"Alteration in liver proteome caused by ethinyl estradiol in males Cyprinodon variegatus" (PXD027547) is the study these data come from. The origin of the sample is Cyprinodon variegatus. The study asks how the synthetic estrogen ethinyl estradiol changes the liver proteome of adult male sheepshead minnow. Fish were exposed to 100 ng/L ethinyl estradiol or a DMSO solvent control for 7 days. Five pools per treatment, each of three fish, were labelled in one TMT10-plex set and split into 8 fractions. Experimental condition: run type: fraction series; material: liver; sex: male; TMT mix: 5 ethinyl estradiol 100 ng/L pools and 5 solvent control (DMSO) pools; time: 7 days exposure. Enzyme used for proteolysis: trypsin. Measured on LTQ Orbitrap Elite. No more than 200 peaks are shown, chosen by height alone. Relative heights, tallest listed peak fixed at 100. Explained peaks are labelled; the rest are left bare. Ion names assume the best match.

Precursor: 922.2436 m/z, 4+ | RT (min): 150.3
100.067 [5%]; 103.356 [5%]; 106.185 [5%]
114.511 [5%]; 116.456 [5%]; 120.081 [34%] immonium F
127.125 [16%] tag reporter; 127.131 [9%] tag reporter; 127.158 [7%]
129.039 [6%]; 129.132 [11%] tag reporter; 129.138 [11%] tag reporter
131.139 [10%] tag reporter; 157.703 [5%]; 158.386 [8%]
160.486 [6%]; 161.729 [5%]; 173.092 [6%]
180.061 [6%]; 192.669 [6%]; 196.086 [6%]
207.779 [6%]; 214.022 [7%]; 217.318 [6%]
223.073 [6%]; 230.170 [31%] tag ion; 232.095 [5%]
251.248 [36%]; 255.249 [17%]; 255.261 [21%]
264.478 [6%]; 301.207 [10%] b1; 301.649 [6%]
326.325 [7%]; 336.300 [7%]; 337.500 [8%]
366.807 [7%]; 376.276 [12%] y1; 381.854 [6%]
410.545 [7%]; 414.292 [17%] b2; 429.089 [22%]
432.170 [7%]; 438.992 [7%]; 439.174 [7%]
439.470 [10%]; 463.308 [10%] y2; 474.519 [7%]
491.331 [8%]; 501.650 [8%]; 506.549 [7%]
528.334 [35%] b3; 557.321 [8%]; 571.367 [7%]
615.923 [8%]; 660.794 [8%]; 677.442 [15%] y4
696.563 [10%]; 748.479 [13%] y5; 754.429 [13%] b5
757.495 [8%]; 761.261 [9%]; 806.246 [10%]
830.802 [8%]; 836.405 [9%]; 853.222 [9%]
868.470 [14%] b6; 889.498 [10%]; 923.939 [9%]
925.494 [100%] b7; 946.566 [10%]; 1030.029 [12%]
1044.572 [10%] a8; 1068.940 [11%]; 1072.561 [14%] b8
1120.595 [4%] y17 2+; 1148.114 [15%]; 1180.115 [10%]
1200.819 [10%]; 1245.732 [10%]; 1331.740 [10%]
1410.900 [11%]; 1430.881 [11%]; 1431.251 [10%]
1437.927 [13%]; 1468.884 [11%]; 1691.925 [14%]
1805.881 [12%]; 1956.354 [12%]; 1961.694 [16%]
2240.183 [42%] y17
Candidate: [TMT6plex]-AINPENGFFGVAPGTSDK[TMT6plex]TNPYAMATISK[TMT6plex] (very likely)
Modified residues: a TMT 6/10/11-plex tag on the N-terminus, a TMT 6/10/11-plex tag on K18 and a TMT 6/10/11-plex tag on K29
Calculated monoisotopic mass: 3684.9430 Da
Share of listed intensity explained: 40%
Protein's organism: Cyprinodon variegatus
Observed mass: 3684.945 Da